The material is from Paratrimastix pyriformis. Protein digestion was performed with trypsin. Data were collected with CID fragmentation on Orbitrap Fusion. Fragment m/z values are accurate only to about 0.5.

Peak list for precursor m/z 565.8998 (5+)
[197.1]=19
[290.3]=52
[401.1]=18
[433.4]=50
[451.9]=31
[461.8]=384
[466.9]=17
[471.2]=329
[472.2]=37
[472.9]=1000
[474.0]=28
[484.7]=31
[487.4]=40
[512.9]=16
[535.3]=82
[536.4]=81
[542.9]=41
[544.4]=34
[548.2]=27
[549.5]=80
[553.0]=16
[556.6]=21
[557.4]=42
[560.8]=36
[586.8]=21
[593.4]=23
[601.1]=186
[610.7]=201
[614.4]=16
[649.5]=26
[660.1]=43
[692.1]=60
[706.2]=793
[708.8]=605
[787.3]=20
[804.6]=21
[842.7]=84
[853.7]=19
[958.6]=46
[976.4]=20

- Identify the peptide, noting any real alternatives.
    [+229.1629]-QYGAHNYHPLPVVFATAHGC[+57.0215]K[+229.1629] (very strong, 99%)

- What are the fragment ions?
  451.9	y6++
471.2	b10+++
472.9	y11+++
487.4	y7++
542.9	y13+++
560.8	y8++
593.4	y3
601.1	b8++
610.7	y9++
660.1	y10++
706.2	b10++
708.8	y11++

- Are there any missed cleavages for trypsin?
  Zero.

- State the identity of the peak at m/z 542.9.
  The identity of the m/z 542.9 peak is y13+++: the last 13 residues (PLPVVFATAHGCK), charge 3+.

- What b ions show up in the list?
  b8 and b10.

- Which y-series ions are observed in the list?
  y3, y6, y7, y8, y9, y10, y11 and y13.